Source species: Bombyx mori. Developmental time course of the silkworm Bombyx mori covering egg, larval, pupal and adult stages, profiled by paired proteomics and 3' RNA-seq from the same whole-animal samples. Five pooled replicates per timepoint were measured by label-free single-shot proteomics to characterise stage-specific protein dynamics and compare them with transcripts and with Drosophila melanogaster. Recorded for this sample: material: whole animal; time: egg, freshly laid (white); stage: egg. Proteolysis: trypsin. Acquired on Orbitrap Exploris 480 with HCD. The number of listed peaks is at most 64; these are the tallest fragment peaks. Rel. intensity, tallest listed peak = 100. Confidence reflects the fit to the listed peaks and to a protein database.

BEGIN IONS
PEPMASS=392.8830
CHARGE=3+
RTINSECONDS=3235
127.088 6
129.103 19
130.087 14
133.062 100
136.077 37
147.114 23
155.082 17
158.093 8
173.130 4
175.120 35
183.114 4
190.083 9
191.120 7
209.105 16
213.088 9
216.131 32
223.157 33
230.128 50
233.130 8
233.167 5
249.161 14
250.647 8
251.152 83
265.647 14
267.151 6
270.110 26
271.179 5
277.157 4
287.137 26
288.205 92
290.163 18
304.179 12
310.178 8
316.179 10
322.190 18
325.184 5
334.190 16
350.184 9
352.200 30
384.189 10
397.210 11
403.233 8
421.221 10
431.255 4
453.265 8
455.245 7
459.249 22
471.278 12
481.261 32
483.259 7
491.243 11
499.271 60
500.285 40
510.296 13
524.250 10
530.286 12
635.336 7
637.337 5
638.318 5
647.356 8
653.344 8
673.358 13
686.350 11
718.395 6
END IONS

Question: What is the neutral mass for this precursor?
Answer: Applying (m/z − 1.00728) × 3 yields 1175.627 Da.

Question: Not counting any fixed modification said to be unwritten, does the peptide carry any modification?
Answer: No, nothing to report.

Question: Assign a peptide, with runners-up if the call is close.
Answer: {"HALHAFPDLR": 0.99}

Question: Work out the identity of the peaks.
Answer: 288.205 is y2; 230.128 is b4^2; 500.285 is y4; 175.120 is y1; 459.249 is b4; 322.190 is b3; 209.105 is b2; 265.647 is b5^2; 530.286 is b5; 304.179 is b3-18; 403.233 is y3; 158.093 is y1-17; 250.647 is y4^2; 647.356 is y5; 483.259 is y4-17; 718.395 is y6; 271.179 is y2-17; 431.255 is a4

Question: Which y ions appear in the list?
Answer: y1, y2, y3, y4, y5 and y6.